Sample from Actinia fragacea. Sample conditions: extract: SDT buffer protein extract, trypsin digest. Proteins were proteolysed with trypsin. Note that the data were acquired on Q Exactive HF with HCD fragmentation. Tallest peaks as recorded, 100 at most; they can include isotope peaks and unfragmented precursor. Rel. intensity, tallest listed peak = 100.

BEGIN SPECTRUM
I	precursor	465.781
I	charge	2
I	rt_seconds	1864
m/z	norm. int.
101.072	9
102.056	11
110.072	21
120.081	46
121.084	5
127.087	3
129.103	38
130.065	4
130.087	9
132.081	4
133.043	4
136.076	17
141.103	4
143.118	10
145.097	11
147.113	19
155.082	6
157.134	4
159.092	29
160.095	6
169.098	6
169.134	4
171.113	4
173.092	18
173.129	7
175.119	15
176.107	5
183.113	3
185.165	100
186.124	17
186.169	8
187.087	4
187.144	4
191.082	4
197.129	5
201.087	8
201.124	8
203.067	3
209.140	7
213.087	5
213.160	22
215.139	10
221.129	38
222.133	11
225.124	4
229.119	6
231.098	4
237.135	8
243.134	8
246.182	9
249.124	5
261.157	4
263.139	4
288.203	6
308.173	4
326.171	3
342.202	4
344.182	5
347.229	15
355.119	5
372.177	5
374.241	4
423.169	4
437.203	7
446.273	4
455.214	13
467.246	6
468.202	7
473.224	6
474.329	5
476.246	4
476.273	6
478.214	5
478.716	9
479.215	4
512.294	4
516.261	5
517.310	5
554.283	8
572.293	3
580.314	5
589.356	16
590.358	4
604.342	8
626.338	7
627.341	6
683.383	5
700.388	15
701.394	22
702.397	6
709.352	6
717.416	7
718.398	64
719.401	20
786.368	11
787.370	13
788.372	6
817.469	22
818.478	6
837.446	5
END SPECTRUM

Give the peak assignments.
| m/z | ion |
|---|---|
| 147.113 | y1+ |
| 246.182 | y2+ |
| 347.229 | y3+ |
| 476.273 | y4+ |
| 589.356 | y5+ |
| 718.398 | y6+ |
| 817.469 | y7+ |
| 213.160 | b2+ |
| 342.202 | b3+ |
| 129.103 | y1-H2O+ |
| 130.087 | y1-NH3+ |
| 700.388 | y6-H2O+ |
| 185.165 | a2+ |
| 326.171 | internal LET-H2O |
| 344.182 | internal LET |
| 372.177 | internal ELE |
| 473.224 | internal ELET |
| 102.056 | imm(E) |
| 186.169 | a2+ isotope |
| 590.358 | y5+ isotope |
| 719.401 | y6+ isotope |
| 818.478 | y7+ isotope |

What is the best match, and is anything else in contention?
LVELETVK, 99%

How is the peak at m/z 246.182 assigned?
That peak, m/z 246.182, is y2+: the last 2 residues (VK), charge 1+.

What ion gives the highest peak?
The ion at m/z 185.165 is a2+, corresponding to the first 2 residues (LV), charge 1+, minus CO.

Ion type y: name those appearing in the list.
y1, y2, y3, y4, y5, y6 and y7.